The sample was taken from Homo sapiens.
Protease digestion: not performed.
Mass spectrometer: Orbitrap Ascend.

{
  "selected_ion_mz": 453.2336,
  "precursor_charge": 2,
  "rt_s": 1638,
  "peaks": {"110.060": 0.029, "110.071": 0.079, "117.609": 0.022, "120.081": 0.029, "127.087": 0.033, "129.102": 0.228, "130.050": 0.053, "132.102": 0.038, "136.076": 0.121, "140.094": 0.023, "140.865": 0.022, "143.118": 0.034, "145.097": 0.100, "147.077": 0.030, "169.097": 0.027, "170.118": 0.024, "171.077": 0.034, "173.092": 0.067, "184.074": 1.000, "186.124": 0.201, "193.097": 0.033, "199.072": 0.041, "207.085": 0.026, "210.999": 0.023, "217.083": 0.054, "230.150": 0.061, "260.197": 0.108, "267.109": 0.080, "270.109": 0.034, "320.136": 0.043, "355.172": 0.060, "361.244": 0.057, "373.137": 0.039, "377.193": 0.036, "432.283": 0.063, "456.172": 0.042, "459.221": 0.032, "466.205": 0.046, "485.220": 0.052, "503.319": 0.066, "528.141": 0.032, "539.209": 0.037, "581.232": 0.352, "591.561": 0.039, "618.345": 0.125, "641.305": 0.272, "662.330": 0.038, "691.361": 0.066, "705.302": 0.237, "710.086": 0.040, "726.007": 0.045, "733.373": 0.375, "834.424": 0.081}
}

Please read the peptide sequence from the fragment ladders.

The precursor at m/z 453.2336, charge 2+, has a neutral mass of 904.453 Da.

y series from the C-terminal end, starting value H2O + H+ (19.018):
y1 132.102: +113.084 = L/I
y2 260.197: +128.095 = K
y3 361.244: +101.047 = T
y4 432.283: +71.039 = A
y5 503.319: +71.036 = A
y6 618.345: +115.026 = D
y7 733.373: +115.028 = D
y8 834.424: +101.051 = T
What remains between the final y ion and the whole peptide (MH+)? 71.04 = A

The matched sequence, ATDDAATKI, has a theoretical mass of 904.450 Da. The steps do not tell L from I, so the letters chosen there are not shown by the ladders.

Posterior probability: 0.99
Fragment ions: 132.102 [y1], 145.097 [a2], 173.092 [b2], 260.197 [y2], 270.109 [b3-H2O], 361.244 [y3], 373.137 [int DDAA], 432.283 [y4], 456.172 [b5-H2O], 503.319 [y5], 618.345 [y6], 733.373 [y7], 834.424 [y8]